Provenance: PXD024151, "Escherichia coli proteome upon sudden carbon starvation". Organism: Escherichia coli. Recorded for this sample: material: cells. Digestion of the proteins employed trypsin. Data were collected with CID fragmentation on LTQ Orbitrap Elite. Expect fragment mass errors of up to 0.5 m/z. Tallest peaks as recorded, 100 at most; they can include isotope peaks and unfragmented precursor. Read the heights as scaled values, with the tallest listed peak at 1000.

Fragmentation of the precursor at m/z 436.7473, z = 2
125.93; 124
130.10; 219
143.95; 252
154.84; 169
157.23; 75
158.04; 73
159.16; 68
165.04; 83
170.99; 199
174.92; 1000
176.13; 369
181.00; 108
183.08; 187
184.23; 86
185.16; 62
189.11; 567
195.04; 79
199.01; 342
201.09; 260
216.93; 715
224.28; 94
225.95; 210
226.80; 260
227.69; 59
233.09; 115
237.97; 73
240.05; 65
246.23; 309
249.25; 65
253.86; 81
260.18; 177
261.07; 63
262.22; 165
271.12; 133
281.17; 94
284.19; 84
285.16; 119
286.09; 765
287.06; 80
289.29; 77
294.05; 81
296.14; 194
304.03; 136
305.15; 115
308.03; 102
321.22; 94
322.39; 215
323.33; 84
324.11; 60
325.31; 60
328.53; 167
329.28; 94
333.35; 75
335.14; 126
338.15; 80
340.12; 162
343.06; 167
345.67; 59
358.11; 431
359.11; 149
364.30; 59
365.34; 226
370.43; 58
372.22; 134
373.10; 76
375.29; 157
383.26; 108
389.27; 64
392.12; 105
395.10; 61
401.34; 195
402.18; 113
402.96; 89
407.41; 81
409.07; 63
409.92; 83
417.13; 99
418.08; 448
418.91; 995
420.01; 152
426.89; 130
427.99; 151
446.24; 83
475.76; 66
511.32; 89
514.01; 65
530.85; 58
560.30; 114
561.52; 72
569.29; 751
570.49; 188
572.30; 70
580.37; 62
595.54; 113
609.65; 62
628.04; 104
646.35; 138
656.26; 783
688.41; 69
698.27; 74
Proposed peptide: DTSPILAR (confidence 98%)
Modified residues: none
Theoretical neutral mass: 871.4763 Da
Backbone bonds with an ion: 5 of 7
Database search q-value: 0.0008
Peak identities: 174.92 y1, 246.23 y2, 569.29 y5, 656.26 y6, 216.93 b2, 304.03 b3, 514.01 b5, 698.27 b7, 199.01 b2-H2O, 286.09 b3-H2O, 189.11 a2, 570.49 y5 13C